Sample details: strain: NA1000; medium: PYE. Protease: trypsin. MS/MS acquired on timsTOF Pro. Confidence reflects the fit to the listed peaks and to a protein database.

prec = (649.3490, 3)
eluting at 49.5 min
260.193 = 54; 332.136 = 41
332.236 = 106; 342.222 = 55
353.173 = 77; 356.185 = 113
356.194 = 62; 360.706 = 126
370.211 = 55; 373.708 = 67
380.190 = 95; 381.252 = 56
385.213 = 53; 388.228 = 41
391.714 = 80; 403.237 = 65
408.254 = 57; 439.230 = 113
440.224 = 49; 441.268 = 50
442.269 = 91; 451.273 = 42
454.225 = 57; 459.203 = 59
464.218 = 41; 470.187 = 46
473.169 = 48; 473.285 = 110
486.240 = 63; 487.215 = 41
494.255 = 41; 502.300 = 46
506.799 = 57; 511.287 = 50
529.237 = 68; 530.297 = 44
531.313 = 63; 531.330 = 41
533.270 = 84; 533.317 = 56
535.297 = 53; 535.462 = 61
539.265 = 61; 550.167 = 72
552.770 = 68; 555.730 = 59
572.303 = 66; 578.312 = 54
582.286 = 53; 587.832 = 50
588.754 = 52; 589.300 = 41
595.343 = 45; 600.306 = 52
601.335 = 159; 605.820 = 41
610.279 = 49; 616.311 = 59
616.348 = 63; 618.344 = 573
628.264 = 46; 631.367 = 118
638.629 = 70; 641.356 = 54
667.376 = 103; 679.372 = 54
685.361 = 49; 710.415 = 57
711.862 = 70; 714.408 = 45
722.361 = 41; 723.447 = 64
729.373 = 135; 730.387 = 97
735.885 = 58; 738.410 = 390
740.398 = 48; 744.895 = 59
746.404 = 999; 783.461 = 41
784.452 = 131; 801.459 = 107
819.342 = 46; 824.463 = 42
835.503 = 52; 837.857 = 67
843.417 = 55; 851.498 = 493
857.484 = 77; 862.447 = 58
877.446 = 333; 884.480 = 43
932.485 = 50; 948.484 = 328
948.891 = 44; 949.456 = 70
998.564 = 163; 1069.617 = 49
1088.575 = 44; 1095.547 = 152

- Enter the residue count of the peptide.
  19 residues in total.

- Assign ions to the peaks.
  - 260.193: y(2)
- 531.313: y(5)
- 618.344: y(6)
- 746.404: y(7)
- 373.708: y(7)^2
- 877.446: y(8)
- 439.230: y(8)^2
- 948.484: y(9)
- 1095.547: y(10)
- 667.376: b(7)
- 738.410: b(8)
- 851.498: b(9)
- 998.564: b(10)
- 1069.617: b(11)
- 442.269: y(4)-H2O
- 729.373: y(7)-NH3
- 539.265: y(10)-H2O^2
- 730.387: y(14)-H2O^2
- 451.273: b(5)-H2O
- 710.415: a(8)
- 356.194: int AGVQ
- 403.237: int ALFA
- 530.297: int PTALF
- 601.335: int PTALFA

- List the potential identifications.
  * LAGVQPTALFAMQSAEAIK 0.99

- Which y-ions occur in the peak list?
  y2, y5, y6, y7, y8, y9 and y10.

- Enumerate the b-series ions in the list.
  b7, b8, b9, b10 and b11.

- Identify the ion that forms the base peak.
  That peak, m/z 746.404, is y(7): the last 7 residues (QSAEAIK), charge 1+.

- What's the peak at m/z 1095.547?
  That peak, m/z 1095.547, is y(10): the last 10 residues (FAMQSAEAIK), charge 1+.